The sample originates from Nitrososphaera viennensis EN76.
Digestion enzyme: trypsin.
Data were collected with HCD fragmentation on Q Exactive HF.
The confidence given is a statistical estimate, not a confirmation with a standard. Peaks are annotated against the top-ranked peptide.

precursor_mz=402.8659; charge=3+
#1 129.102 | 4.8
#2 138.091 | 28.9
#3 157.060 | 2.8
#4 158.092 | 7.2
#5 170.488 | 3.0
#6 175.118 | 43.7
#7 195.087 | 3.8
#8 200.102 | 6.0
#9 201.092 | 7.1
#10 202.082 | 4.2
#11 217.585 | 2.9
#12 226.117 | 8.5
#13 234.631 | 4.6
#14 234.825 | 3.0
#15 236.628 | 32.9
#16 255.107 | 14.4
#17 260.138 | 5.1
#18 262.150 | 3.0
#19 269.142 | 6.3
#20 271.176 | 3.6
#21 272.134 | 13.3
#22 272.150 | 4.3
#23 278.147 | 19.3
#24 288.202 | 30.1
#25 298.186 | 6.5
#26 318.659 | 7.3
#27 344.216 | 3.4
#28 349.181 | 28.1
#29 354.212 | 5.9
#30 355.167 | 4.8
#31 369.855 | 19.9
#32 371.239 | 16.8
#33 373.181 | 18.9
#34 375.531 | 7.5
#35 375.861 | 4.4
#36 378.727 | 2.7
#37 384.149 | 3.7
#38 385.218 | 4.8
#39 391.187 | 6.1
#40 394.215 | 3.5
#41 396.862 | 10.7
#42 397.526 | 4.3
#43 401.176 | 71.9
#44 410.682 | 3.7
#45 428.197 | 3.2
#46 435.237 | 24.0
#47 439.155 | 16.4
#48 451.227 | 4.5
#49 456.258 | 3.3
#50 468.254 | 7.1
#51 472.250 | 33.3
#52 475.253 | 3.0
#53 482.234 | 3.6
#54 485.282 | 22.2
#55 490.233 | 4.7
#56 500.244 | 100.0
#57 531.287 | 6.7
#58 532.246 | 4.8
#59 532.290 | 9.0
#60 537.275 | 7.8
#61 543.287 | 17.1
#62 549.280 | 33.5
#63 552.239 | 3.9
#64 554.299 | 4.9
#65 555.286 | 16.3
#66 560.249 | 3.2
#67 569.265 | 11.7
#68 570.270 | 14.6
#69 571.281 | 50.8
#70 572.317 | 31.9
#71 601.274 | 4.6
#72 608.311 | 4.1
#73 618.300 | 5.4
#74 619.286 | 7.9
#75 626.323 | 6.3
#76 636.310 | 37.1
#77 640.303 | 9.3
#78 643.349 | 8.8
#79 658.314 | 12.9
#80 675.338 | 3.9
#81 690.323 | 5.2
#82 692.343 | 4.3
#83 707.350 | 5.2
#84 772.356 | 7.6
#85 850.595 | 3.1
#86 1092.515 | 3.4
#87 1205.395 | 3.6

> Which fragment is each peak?
y1+ +R at 175.118 | y2+ +I at 288.202 | y3+ +M(ox) at 435.237 | y4+ +N at 549.280 | y5+ +S at 636.310 | y5++ at 318.659 | y6+ +A at 707.350 | b2+ +DR at 272.134 | b3+ +E at 401.176 | b3++ at 201.092 | b4+ +V at 500.244 | b5+ +A at 571.281 | b6+ +S at 658.314 | b7+ +N at 772.356 | y1-NH3+ at 158.092 | y2-NH3+ at 271.176 | y3-CH4SO+ at 371.239 | y4-CH4SO+ at 485.282 | y5-CH4SO+ at 572.317 | y5-H2O+ at 618.300 | y5-NH3+ at 619.286 | y6-CH4SO+ at 643.349 | y6-NH3+ at 690.323 | y9-H2O++ at 537.275 | b2-NH3+ at 255.107 | b3-NH3+ at 384.149 | b4-H2O+ at 482.234 | b6-H2O+ at 640.303 | a3+ at 373.181 | a4+ at 472.250 | a5+ at 543.287 | p-H2O+++ at 396.862 | internal SN at 202.082 | internal REV at 385.218 | internal REVA at 456.258

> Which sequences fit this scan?
DREVASNM(ox)IR, high

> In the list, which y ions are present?
y1, y2, y3, y4, y5 and y6.

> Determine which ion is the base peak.
The ion b4+ accounts for m/z 500.244: the first 4 residues (DREV), charge 1+.

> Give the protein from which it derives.
LPPG:FO 2-phospho-L-lactate transferase (cofD, A0A060HC34), residues 323 to 332.

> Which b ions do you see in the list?
b2, b3, b4, b5, b6 and b7.